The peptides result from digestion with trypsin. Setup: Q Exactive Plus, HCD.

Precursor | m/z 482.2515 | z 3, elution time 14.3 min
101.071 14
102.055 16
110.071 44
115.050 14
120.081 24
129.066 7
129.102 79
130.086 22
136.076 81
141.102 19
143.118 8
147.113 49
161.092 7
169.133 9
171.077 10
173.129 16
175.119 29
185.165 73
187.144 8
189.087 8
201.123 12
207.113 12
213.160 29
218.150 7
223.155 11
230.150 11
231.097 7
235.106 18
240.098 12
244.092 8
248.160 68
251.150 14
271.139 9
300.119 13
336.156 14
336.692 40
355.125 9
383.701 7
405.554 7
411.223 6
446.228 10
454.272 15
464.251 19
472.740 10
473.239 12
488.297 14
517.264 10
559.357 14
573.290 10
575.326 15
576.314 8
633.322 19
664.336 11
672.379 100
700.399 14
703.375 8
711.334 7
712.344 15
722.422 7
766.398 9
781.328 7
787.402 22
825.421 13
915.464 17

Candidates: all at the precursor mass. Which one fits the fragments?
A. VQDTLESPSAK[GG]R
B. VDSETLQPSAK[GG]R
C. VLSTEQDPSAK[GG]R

C (VLSTEQDPSAK[GG]R). Totals of matched b and y ions: 5 for A, 5 for B and 8 for C.

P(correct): 99%
What each peak is: 175.12: y1, 488.30: y3, 575.33: y4, 672.38: y5, 336.69: y5^2+, 787.40: y6, 915.46: y7, 213.16: b2, 664.34: y11-H2O^2+, 185.17: a2, 300.12: internal DPS, 101.07: immonium Q, 102.06: immonium E